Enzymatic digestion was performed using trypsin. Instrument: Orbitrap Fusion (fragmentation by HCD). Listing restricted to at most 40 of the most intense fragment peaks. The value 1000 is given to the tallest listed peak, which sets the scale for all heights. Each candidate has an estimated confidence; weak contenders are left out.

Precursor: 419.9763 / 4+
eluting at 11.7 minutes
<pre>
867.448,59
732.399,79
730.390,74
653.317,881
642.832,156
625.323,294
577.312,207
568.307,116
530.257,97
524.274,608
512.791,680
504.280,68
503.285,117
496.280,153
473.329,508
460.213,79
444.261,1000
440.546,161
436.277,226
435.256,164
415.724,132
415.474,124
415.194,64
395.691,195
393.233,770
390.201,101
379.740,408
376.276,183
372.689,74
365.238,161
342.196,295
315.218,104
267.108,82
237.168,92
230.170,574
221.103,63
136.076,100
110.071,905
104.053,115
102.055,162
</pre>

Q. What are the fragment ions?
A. 376.276 y1, 473.329 y2, 237.168 y2++, 315.218 y3++, 379.740 y4++, 444.261 y5++, 512.791 y6++, 342.196 y6+++, 577.312 y7++, 642.832 y8++, 393.233 b1, 524.274 b2, 653.317 b3, 395.691 b4++, 460.213 b5++, 435.256 y5-H2O++, 504.280 y6-NH3++, 568.307 y7-H2O++, 365.238 a1, 496.280 a2, 625.323 a3, 415.474 precursor-H2O++++, 415.724 precursor-NH3++++, 267.108 internal-EH, 415.194 internal-EER, 102.055 Imm-E, 104.053 Imm-M, 110.071 Imm-H, 136.076 Imm-Y, 230.170 tag ion

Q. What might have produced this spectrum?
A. [TMT6plex]-YMEHEERPK[TMT6plex]
Probability correct: 99%

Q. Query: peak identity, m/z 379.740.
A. For m/z 379.740, the assignment is y4++: the last 4 residues (ERPK), charge 2+.

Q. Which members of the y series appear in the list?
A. y1, y2, y3, y4, y5, y6, y7 and y8.

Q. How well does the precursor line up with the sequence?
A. theoretical_mz=419.9762; error=+0.2 ppm.